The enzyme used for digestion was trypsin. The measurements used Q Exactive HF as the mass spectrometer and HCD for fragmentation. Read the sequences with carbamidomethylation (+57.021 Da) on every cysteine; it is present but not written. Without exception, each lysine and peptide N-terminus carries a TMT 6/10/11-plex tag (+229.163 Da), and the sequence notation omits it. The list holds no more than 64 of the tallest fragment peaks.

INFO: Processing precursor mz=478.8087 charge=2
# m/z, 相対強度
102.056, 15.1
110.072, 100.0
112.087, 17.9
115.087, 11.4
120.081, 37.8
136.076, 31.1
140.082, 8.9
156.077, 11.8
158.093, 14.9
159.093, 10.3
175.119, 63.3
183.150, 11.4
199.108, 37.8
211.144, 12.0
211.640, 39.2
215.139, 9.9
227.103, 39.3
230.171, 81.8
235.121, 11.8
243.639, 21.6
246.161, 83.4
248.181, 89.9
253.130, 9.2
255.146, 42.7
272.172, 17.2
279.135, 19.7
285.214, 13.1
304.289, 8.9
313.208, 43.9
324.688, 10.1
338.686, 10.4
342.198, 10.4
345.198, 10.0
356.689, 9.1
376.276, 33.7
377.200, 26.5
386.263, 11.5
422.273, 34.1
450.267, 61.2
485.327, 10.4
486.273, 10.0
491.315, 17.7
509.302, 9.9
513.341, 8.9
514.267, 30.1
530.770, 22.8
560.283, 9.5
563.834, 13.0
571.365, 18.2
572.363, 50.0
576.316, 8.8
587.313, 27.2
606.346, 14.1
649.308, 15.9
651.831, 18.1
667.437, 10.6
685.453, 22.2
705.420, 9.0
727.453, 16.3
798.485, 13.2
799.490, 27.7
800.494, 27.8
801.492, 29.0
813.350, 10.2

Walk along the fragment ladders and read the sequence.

The 2+ precursor at m/z 478.8087 corresponds to a neutral mass of 955.603 Da.

y fragments, read from the C-terminus, starting with one water and one proton (19.018):
y1 175.119: +156.101 = R
y2 272.172: +97.053 = P
y(n) 571.365: +299.193 = a stretch of undetermined residues
Last y -> MH+ (whole peptide): 385.25 = maybe R, or G + V, after taking off the terminal +229.16; order not shown

The b series is read from the N-terminus and starts from a proton (1.007):
b(n) 386.263: +385.256 = maybe R, or G + V, after taking off the terminal +229.16; order not shown
b(n) 485.327: +99.064 = V
b(n) 572.363: +87.036 = S
b(n) 685.453: +113.090 = L/I
From the final b ion to the full peptide (MH+, water subtracted): 253.15 = maybe P + R; order not shown

Combined: {385.256}VSLPR. These steps give only the mass of each gap. L stands for leucine or isoleucine, which have the same mass.

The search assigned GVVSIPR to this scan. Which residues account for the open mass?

385.256: (+229.16)-GV, 385.253 by calculation
The peptide's calculated mass is 955.602 Da.

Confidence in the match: fairly high, 95%
Identified fragments:
- intact tag, 230.171
- y1, 175.119
- b4, 572.363
- y2-NH3, 255.146
- b5, 685.453
- y5, 571.365
- Imm-R-NH3, 112.087
- y2, 272.172
- y1-NH3, 158.093
- b2, 386.263
- b5-H2O, 667.437
- b3, 485.327